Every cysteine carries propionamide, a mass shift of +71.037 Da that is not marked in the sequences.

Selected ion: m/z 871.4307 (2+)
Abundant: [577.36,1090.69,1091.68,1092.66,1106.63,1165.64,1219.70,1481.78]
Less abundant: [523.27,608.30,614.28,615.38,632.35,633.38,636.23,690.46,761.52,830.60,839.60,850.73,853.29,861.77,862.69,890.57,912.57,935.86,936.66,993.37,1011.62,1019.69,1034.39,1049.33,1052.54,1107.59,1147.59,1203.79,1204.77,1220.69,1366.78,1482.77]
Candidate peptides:
1) IM[Oxidation]DFLSEEAITTDLK (confidence 99%)
PTMs: oxidation on M2; Theoretical neutral mass: 1740.8492 Da; Measured neutral mass: 1740.847 Da
Annotated peaks: 523.27: b4; 577.36: y5; 608.30: a5; 636.23: b5; 690.46: y6; 761.52: y7; 890.57: y8; 1019.69: y9; 1052.54: b9; 1106.63: y10; 1107.59: y10 isotope; 1147.59: b10-H2O; 1165.64: b10; 1219.70: y11; 1220.69: y11 isotope; 1366.78: y12; 1481.78: y13; 1482.77: b13

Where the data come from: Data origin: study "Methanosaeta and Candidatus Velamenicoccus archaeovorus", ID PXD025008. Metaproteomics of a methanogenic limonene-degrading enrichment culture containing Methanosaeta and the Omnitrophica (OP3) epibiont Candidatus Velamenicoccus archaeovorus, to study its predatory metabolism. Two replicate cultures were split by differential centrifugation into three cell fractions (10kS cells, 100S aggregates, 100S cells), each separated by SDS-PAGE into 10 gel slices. The sample: run type: fraction series; organism: Methanosaeta and Candidatus Velamenicoccus archaeovorus (enrichment culture); material: cells; medium: methanogenic medium with limonene as carbon source; extract: 10 000 S pellet (10kS cells); fraction: gel slice 10. Digestion enzyme: trypsin. Data were collected with CID fragmentation on LTQ Orbitrap Velos. Low-resolution MS/MS; allow 0.5 m/z on fragment masses.